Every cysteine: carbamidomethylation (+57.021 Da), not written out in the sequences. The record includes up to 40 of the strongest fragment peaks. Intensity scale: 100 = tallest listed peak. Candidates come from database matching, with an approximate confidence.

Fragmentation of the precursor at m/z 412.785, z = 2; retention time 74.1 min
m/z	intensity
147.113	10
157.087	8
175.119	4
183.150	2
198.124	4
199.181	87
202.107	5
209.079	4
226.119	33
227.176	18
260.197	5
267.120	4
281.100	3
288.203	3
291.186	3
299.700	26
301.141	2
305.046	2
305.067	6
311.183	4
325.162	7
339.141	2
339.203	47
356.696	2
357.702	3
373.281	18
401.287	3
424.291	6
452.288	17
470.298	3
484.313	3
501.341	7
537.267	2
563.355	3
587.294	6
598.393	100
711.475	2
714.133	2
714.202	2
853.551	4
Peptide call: LLPQLLK [98%]
Modified residues: none; Formula: C40H73N9O9; Theoretical neutral mass: 823.5531 Da; Backbone bonds with an ion: 6 of 6; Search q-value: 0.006; Observed mass: 823.555 Da; Stretches of unproven order: none
Assigned peaks: 147.113 y(1), 198.124 int(PQ-CO), 199.181 a(2), 226.119 int(PQ), 227.176 b(2), 260.197 y(2), 291.186 y(5)-NH3++, 299.700 y(5)++, 339.203 int(LPQ), 373.281 y(3), 424.291 a(4), 452.288 b(4), 484.313 y(4)-NH3, 501.341 y(4), 598.393 y(5), 711.475 y(6)

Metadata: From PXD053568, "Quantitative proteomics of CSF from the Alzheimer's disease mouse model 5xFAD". Material from Mus musculus was analysed. Proteolysis was carried out with trypsin. MS instrument: Q Exactive HF | fragmentation: HCD.